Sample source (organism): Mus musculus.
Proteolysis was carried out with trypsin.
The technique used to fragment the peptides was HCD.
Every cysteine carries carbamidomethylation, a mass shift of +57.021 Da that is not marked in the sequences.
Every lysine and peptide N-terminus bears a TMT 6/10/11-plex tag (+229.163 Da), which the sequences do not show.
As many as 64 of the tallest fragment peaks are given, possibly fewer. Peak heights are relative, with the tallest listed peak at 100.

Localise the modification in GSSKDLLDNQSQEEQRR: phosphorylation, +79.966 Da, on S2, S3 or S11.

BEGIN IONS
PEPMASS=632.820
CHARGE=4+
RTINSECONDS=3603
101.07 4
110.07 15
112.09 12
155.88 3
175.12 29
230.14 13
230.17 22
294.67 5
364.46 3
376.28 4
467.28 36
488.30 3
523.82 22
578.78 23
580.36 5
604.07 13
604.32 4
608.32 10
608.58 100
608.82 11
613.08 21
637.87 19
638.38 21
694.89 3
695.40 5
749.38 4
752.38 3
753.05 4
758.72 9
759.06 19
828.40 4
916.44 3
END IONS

b5^2 at 467.28, b6^2 at 523.82 and b8^2 at 637.87: consistent with S11, not with S3. The assignment to S11 agrees with b5^2 at 467.28, b6^2 at 523.82 and b8^2 at 637.87, while the assignment to S2 does not. S11 is the modified position, so the peptide reads GSSKDLLDNQS(+79.97)QEEQRR.

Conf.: 0.99
What each peak is: 101.07: imm Q | 112.09: imm R-NH3 | 175.12: y1 | 230.14: y3^2 | 230.17: tag ion | 294.67: y4^2 | 467.28: b5^2 | 523.82: b6^2 | 578.78: y9-H3PO4^2 | 580.36: b7^2 | 608.32: precursor-H3PO4^4 | 637.87: b8^2 | 638.38: b8^2 13C | 694.89: b9^2 | 695.40: b9^2 13C | 749.38: y12-H3PO4^2 | 828.40: y6-NH3